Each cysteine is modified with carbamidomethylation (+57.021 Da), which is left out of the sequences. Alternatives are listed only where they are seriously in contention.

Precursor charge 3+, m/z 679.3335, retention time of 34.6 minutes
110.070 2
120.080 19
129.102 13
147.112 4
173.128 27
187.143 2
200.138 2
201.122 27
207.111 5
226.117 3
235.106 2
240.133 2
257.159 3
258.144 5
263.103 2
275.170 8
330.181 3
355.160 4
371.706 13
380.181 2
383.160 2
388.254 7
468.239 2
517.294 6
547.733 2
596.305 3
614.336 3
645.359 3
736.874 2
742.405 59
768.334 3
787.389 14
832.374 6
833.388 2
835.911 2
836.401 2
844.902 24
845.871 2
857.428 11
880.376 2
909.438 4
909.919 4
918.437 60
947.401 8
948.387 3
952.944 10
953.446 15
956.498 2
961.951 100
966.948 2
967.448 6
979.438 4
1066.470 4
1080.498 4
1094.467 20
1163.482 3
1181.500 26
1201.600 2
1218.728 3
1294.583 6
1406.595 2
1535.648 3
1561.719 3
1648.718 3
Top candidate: ISFDTDRSGTVDPQELQK
Probability correct: 0.99
PTMs: none | Molecular formula: C86H138N24O33 | Mass error: -3.5 ppm | Protein: Sorcin (SRI, P30626) | Species: Homo sapiens
Marked peaks:
110.070 2 none
120.080 19 F immonium
129.102 13 y1-H2O+
147.112 4 y1+
173.128 27 a2+
187.143 2 none
200.138 2 none
201.122 27 b2+
207.111 5 int. SF-CO
226.117 3 int. PQ
235.106 2 int. SF
240.133 2 none
257.159 3 y2-H2O+
258.144 5 y2-NH3+
263.103 2 int. FD
275.170 8 y2+
330.181 3 b3-H2O+
355.160 4 int. PQE
371.706 13 y6++
380.181 2 none
383.160 2 none
388.254 7 y3+
468.239 2 int. PQEL
517.294 6 y4+
547.733 2 none
596.305 3 int. PQELQ
614.336 3 none
645.359 3 y5+
736.874 2 none
742.405 59 y6+
768.334 3 none
787.389 14 y14++
832.374 6 none
833.388 2 none
835.911 2 none
836.401 2 none
844.902 24 y15++
845.871 2 none
857.428 11 y7+
880.376 2 none
909.438 4 y16-H2O++
909.919 4 y16-NH3++
918.437 60 y16++
947.401 8 none
948.387 3 none
952.944 10 y17-H2O++
953.446 15 y17-NH3++
956.498 2 y8+
961.951 100 y17++
966.948 2 none
967.448 6 none
979.438 4 b9+
1066.470 4 none
1080.498 4 b10+
1094.467 20 none
1163.482 3 none
1181.500 26 none
1201.600 2 y11+
1218.728 3 none
1294.583 6 b12+
1406.595 2 none
1535.648 3 none
1561.719 3 none
1648.718 3 none

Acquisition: This sample is of Homo sapiens origin. The data were collected using HCD fragmentation.